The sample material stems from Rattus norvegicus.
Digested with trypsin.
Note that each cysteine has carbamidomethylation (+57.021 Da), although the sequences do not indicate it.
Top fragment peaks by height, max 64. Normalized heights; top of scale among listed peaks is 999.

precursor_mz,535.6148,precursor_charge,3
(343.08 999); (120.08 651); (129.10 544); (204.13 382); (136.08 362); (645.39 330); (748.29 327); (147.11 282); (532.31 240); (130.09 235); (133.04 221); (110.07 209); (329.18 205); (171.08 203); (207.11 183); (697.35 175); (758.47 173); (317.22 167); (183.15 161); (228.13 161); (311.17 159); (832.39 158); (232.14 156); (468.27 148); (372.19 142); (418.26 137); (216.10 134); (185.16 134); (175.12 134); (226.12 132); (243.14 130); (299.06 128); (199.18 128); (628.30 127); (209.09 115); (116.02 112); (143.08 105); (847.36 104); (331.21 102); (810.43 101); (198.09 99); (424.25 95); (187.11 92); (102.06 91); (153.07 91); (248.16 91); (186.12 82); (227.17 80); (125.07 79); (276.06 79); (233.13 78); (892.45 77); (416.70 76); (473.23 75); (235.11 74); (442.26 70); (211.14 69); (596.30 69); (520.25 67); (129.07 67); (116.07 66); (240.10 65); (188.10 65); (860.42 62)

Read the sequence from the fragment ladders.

Given a precursor m/z of 535.6148 and a charge of 3+, the neutral mass equals 1603.823 Da.

Starting from water plus a proton (19.018), the y series reads from the C-terminus:
y1 147.11: +128.09 = K
y2 204.13: +57.02 = G
y3 317.22: +113.09 = L/I
y4 418.26: +101.04 = T
y5 532.31: +114.05 = N
y6 645.39: +113.08 = L/I
y7 758.47: +113.08 = L/I
The gap from the last y ion to the whole peptide (MH+) is 846.36, which corresponds to a gap, not read here

The b-ion series, read from the N-terminus, with a start of 1.007 (one proton):
b2 243.14: +242.13 = tentatively E + L/I, or K + N, order unknown
b3 372.19: +129.05 = E
b4 473.23: +101.04 = T
b6 748.29: +275.06 = tentatively C(+57.02) + D, order unknown
b7 847.36: +99.07 = V

Combined: <gap 242.13>ET<gap 275.06>VLLNTLGK. These steps give only the mass of each gap. Leu and Ile weigh the same, so both are written L.

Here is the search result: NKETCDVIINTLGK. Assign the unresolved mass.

NK accounts for the 242.13 gap (calc. 242.138).
C[+57.0215]D accounts for the 275.06 gap (calc. 275.058).
Calculated mass 1603.824 Da; observed 1603.823 Da.

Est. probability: 99%
Explained peaks: 102.06 = imm(E) | 129.10 = y(1)-H2O+ | 130.09 = y(1)-NH3+ | 133.04 = imm(C(cam)) | 147.11 = y(1)+ | 186.12 = y(2)-H2O+ | 187.11 = y(2)-NH3+ | 204.13 = y(2)+ | 226.12 = b(2)-NH3+ | 243.14 = b(2)+ | 311.17 = INT-H2O internal | 317.22 = y(3)+ | 329.18 = INT internal | 372.19 = b(3)+ | 418.26 = y(4)+ | 442.26 = IINT internal | 473.23 = b(4)+ | 532.31 = y(5)+ | 645.39 = y(6)+ | 748.29 = b(6)+ | 758.47 = y(7)+ | 847.36 = b(7)+